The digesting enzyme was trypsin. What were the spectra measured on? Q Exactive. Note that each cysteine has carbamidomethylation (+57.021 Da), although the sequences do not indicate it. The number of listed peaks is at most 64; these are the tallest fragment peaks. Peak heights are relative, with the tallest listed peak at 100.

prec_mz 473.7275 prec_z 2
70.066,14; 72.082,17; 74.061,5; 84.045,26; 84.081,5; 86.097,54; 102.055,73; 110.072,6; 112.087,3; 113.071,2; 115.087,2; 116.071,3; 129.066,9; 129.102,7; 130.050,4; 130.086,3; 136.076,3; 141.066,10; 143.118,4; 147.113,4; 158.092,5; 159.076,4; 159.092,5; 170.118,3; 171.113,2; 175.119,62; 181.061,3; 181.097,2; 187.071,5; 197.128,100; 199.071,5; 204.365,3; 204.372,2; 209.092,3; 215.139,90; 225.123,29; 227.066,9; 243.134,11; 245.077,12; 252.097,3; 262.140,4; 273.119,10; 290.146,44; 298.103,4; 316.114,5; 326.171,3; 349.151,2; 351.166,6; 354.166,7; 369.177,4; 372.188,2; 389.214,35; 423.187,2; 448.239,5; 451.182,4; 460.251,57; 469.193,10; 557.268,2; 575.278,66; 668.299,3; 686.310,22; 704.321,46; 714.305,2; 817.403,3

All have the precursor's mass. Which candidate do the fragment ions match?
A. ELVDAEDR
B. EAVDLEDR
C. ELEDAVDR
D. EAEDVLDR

Choose C, ELEDAVDR. Matched b and y ions stand at 5 for A, 3 for B, 8 for C and 3 for D.

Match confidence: secure
Peaks accounted for: [(215.139, "a2"), (102.055, "a1"), (575.278, "y5"), (175.119, "y1"), (460.251, "y4"), (86.097, "imm(L/I)"), (704.321, "y6"), (290.146, "y2"), (389.214, "y3"), (225.123, "b2-H2O"), (84.045, "imm(E-H2O)"), (686.310, "y6-H2O"), (72.082, "imm(V)"), (245.077, "int ED"), (243.134, "b2"), (469.193, "b4-H2O"), (273.119, "y2-NH3"), (227.066, "int ED-H2O"), (354.166, "b3-H2O"), (316.114, "int EDA"), (187.071, "int DA"), (158.092, "y1-NH3"), (159.076, "int DA-CO"), (143.118, "int AV-CO"), (298.103, "int EDA-H2O"), (112.087, "imm(R-NH3)"), (817.403, "y7"), (171.113, "int AV"), (557.268, "y5-H2O"), (372.188, "y3-NH3")]